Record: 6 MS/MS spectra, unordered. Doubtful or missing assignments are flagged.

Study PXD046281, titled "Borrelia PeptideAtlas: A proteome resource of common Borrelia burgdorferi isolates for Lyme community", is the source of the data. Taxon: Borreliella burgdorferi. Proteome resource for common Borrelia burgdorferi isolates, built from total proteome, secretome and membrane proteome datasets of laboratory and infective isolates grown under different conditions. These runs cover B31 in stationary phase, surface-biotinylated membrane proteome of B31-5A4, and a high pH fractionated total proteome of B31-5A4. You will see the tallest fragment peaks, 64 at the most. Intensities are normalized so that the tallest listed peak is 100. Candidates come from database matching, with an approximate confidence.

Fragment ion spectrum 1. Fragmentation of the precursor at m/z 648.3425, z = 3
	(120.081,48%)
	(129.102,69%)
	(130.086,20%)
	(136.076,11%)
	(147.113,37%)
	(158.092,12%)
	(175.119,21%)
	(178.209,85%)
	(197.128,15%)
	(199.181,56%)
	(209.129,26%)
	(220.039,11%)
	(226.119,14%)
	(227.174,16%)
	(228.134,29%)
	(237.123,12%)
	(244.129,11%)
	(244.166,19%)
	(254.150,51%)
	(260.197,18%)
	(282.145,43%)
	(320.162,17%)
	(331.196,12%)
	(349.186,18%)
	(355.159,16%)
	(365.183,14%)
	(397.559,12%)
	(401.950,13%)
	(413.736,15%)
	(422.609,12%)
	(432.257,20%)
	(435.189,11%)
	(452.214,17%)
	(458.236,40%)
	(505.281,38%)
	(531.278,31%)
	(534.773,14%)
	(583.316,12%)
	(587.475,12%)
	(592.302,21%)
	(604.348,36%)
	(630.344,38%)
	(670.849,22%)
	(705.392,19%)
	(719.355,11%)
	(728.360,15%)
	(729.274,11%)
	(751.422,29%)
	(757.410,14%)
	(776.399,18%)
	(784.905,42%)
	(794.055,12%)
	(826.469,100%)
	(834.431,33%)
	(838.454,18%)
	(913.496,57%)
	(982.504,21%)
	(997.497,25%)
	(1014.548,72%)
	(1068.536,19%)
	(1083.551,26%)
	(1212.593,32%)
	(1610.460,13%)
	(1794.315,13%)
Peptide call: no confident match
Observed mass: 1942.006 Da

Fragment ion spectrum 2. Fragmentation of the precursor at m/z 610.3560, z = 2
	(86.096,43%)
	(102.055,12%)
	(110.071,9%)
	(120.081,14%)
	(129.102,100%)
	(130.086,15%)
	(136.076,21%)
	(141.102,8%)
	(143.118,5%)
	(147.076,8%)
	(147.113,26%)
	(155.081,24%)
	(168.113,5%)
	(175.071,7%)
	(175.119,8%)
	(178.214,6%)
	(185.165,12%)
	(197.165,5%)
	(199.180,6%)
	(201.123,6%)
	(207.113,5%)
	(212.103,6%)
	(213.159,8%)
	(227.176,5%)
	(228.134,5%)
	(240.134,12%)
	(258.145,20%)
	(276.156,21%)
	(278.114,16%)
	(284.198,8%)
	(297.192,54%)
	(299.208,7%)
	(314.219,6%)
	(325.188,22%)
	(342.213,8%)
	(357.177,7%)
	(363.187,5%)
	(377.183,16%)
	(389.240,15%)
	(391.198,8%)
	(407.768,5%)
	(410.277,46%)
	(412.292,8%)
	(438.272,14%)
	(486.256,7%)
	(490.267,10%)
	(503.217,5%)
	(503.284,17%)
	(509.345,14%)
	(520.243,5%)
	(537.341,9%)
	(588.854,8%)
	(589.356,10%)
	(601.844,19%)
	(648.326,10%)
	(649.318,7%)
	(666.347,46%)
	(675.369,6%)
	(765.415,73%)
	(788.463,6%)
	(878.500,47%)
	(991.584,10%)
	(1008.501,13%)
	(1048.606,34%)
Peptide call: unknown
Observed mass: 1218.697 Da

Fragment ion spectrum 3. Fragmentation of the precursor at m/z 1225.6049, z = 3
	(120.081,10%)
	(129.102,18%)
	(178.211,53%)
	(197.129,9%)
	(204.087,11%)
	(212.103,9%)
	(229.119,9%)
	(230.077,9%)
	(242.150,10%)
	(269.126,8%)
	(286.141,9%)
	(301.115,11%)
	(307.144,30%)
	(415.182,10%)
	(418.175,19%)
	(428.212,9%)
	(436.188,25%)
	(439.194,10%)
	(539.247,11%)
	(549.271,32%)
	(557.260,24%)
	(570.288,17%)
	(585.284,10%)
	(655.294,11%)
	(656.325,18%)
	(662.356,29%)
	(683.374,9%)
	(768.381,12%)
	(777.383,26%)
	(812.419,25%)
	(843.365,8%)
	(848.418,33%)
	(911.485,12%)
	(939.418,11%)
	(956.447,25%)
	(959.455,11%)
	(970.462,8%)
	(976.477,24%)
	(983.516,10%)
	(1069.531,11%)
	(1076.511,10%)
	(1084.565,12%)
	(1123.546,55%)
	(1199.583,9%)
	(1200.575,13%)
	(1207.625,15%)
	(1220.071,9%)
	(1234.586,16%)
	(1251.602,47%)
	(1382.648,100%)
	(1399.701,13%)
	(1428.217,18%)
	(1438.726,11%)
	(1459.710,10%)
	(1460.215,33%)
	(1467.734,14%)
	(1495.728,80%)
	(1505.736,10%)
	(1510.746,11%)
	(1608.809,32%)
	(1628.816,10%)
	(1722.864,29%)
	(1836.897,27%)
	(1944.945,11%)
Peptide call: unknown
Observed mass: 3673.793 Da

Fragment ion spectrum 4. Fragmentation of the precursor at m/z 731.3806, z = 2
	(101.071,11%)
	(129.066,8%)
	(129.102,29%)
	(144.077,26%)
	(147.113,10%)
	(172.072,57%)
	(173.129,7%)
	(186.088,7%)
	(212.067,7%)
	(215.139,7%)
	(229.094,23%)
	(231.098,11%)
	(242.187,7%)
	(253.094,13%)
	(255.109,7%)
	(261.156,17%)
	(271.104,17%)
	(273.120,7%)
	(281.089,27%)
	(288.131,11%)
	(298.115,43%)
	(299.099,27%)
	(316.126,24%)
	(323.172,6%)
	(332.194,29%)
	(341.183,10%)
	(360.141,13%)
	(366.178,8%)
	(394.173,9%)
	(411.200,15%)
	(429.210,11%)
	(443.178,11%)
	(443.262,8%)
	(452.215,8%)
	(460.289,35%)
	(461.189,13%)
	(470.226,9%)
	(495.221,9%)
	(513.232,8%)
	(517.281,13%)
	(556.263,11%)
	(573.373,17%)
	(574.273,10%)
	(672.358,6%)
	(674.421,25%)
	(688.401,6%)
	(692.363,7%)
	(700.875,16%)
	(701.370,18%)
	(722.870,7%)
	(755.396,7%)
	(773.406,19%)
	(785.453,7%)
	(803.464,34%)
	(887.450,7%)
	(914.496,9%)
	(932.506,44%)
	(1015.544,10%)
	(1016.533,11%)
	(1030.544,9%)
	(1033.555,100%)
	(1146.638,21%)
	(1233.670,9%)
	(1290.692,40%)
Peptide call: (ac)-Q(deam)GSITEETLKANK
Certainty: 90%
Chemical formula: C61H104N16O25; Calculated mass: 1460.7359 Da; Observed mass: 1460.747 Da
Annotated peaks: y1-18 = 129.102; y1 = 147.113; AN internal = 186.088; IT internal = 215.139; TE internal = 231.098; LK internal = 242.187; y2 = 261.156; y3 = 332.194; TEE internal = 360.141; y4-17 = 443.262; y4 = 460.289; TEET internal = 461.189; y9(2+) = 517.281; y5 = 573.373; y6 = 674.421; parent-17(2+) = 722.870; y7-18 = 785.453; y7 = 803.464; y8-18 = 914.496; y8 = 932.506; y9-18 = 1015.544; y9-17 = 1016.533; y9 = 1033.555; y10 = 1146.638; y11 = 1233.670; y12 = 1290.692

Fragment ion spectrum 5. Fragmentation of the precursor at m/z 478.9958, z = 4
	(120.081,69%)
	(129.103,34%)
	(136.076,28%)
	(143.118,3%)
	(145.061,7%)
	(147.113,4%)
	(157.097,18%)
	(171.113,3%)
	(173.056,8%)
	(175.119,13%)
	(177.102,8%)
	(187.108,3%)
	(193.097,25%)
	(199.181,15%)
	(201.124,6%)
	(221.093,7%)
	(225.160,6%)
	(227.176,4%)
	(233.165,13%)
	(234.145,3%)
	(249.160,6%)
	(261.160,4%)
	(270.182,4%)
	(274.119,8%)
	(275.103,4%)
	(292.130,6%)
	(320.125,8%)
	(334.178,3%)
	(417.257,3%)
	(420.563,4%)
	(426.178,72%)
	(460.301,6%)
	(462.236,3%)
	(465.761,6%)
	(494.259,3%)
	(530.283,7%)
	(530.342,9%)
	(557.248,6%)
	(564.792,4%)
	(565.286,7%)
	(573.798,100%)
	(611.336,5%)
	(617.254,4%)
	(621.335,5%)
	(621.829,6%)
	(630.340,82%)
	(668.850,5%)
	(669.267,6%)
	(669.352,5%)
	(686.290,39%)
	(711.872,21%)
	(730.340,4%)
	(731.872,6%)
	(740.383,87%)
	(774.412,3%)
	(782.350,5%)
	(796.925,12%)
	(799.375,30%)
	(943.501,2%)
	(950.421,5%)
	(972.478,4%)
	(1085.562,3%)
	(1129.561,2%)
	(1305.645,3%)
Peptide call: N(deam)GFLGYISEREDLNKR isolated at M+1
Certainty: 99%
Chemical formula: C83H130N24O28; Calculated mass: 1910.9486 Da; Observed mass: 1911.954 Da (M+1 peak)
Annotated peaks: F immonium = 120.081; Y immonium = 136.076; LG-28 internal = 143.118; a2 = 145.061; LG internal = 171.113; b2 = 173.056; y1 = 175.119; GY-28 internal = 193.097; IS internal = 201.124; GY internal = 221.093; FL-28 internal = 233.165; FL internal = 261.160; a3 = 292.130; b3 = 320.125; LGY internal = 334.178; y3 = 417.257; y10(3+) = 420.563; y7(2+) = 465.761; y8(2+) = 530.283; y4 = 530.342; y9-18(2+) = 564.792; y9-17(2+) = 565.286; y9(2+) = 573.798; y10-18(2+) = 621.335; y10-17(2+) = 621.829; y10(2+) = 630.340; y11(2+) = 711.872; y12-17(2+) = 731.872; y12(2+) = 740.383; y6 = 774.412; y13(2+) = 796.925; y9-17 = 1129.561

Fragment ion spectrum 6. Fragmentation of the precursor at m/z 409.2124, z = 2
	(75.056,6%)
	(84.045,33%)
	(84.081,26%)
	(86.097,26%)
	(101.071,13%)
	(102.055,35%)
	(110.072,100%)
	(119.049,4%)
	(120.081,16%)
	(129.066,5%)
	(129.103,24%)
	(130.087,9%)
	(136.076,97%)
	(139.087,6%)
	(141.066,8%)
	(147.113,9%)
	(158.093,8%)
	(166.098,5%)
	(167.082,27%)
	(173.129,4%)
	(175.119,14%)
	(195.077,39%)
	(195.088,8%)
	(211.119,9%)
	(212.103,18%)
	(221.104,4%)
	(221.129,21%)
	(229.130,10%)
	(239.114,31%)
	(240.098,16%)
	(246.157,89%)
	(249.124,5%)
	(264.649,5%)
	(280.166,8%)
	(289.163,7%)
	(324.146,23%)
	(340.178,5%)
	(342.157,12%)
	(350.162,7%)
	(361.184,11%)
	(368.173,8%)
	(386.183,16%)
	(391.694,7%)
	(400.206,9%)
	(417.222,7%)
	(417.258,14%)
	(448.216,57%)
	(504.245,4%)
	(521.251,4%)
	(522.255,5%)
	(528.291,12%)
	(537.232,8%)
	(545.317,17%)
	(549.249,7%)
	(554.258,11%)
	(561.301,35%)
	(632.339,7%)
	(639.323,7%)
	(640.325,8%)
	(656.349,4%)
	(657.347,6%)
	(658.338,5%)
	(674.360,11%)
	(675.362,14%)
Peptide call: (pyro)-EAALSDAR isolated at M+3
Certainty: 99%
Chemical formula: C33H55N11O13; Calculated mass: 813.3981 Da; Observed mass: 816.410 Da (M+3 peak)
Annotated peaks: a1 = 84.045; L/I immonium = 86.097; E immonium = 102.055; y1-17 = 158.093; y1 = 175.119; y2-17 = 229.130; y2 = 246.157; y3 = 361.184; y4 = 448.216; y5 = 561.301; y6 = 632.339